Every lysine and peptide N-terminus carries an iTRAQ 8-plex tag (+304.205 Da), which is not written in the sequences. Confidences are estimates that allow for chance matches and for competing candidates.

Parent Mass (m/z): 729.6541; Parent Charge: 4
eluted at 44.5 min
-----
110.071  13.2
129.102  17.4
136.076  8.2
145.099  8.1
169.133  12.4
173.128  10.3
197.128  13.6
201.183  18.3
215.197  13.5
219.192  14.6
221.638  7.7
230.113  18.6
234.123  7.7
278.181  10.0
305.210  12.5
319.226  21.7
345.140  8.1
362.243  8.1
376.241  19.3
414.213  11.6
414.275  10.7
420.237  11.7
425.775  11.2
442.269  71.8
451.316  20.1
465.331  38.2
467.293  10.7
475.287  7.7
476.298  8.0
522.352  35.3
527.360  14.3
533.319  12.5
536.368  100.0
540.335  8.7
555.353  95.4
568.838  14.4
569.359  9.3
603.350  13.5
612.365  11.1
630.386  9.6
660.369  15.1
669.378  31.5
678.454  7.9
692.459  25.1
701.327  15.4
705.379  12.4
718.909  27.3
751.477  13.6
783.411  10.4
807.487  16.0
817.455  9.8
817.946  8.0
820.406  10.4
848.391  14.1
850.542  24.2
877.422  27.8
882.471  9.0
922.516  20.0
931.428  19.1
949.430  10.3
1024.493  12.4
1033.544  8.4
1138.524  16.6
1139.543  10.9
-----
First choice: none found
Neutral mass: 2914.587 Da

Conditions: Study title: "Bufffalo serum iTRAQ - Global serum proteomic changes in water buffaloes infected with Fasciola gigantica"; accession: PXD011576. The sample was taken from Bos taurus. Sample conditions: material: serum; extract: abundant protein depletion (ProteoMiner), tryptic peptides. Peptides were produced with trypsin as the protease. Precursors were fragmented using HCD; instrument: LTQ Orbitrap.